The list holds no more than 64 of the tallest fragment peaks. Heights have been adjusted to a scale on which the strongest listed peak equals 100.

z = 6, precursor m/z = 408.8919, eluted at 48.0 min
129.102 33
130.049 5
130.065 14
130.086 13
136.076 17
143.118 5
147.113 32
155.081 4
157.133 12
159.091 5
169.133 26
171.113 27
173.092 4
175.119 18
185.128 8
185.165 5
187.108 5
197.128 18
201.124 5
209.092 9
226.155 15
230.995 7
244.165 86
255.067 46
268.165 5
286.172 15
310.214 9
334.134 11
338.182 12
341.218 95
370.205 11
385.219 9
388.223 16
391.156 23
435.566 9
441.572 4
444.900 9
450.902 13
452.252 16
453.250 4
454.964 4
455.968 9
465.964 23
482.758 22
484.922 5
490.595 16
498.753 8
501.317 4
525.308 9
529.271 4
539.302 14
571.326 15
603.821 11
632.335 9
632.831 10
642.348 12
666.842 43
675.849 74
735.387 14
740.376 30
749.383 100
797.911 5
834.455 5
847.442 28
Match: LRDKQWHLEGSFPVLATEPPK (0.99)
Formula: C113H174N30O31
Calculated monoisotopic mass: 2447.2961 Da
Precursor error: +4.7 ppm
Share of listed intensity explained: 68%
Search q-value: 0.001
From protein: Beta-crystallin B1 (CRYBB1, P53674)
Location: 232-252
Neutral mass: 2447.308 Da
Order not fixed by the main ion series: L1-D3, K4-H7, A16-E18
Peak labels:
147.113	y1
244.165	y2
341.218	y3
171.113	y3^2
642.348	y6
385.219	b3
482.758	b7^2
539.302	b8^2
603.821	b9^2
632.335	b10^2
675.849	b11^2
450.902	b11^3
749.383	b12^2
797.911	b13^2
847.442	b14^2
129.102	y1-H2O
130.086	y1-NH3
226.155	y2-H2O
452.252	y4-H2O
666.842	b11-H2O^2
740.376	b12-H2O^2
155.081	internal-AT-H2O
157.133	internal-LA-CO
169.133	internal-PV-CO
173.092	internal-AT
185.128	internal-LA
197.128	internal-PV
310.214	internal-PVL
159.091	W immonium
632.831	b10^2+i

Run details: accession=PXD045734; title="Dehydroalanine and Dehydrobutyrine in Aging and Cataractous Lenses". Species: Homo sapiens. Recorded for this sample: material: lens fiber cells; extract: urea-insoluble fraction; lens region: cortex. Proteins were subjected to digestion with trypsin. Setup: Q Exactive, HCD.